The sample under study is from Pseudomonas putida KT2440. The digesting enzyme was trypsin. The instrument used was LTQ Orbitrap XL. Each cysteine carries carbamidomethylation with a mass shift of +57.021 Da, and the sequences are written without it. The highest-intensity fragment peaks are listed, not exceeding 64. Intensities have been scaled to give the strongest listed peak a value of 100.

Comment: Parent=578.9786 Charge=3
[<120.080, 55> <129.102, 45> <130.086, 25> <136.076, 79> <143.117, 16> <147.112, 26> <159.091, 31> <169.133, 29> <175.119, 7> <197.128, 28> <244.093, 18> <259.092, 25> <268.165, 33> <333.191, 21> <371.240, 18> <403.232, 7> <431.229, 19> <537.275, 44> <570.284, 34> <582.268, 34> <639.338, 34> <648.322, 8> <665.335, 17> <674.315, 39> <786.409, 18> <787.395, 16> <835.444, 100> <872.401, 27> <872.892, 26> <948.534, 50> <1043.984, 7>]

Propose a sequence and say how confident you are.
GGEPVAYILGLQGFWK (almost certain, 99%)

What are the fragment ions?
y7+ (835.444) | imm(Y) (136.076) | imm(F) (120.080) | y8+ (948.534) | y1-H2O+ (129.102) | y4+ (537.275) | b7+ (674.315) | int PVA (268.165) | imm(W) (159.091) | int PV-CO (169.133) | int PV (197.128) | y1+ (147.112) | y1-NH3+ (130.086) | y2+ (333.191) | int PVAY (431.229) | b3+ (244.093) | y5+ (665.335) | b8+ (787.395) | y5-NH3+ (648.322)

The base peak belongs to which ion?
You are looking at y7+ at m/z 835.444, which corresponds to the last 7 residues (GLQGFWK), charge 1+.

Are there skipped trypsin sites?
No missed sites.

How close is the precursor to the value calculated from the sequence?
The expected m/z is 578.9786, making the error -0.1 ppm.

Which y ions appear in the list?
y1, y2, y4, y5, y7 and y8.